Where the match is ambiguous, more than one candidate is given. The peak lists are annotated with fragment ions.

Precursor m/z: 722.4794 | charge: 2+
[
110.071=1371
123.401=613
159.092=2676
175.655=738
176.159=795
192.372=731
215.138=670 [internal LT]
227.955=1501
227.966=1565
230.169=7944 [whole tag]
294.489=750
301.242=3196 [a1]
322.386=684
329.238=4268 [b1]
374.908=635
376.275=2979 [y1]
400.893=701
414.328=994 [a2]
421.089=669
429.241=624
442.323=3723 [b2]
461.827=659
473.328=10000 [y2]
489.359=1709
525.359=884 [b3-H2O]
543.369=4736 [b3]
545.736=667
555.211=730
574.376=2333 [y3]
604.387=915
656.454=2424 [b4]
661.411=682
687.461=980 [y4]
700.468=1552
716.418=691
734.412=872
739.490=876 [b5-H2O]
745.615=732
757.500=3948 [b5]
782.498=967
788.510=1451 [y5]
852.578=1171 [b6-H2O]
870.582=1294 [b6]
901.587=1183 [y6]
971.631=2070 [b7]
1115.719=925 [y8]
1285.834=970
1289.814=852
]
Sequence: (+229.16)-VLTITLTPK(+229.16)
Conf.: 99%
Other possibilities: nothing close
PTMs: a TMT 6/10/11-plex tag on the N-terminus and a TMT 6/10/11-plex tag on K9
Formula: C62[13C]8H124N12[15N]2O17
Error: -2.5 ppm
Intensity explained: 69%
Backbone bonds with an ion: 8 of 8
Peptide ends: one end was not made by the enzyme
Stretches of unproven order: none

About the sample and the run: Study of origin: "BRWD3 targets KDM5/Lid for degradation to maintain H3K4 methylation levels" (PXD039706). The specimen is from Drosophila melanogaster. Digestion: trypsin. Spectra from Orbitrap Fusion, fragmentation method HCD.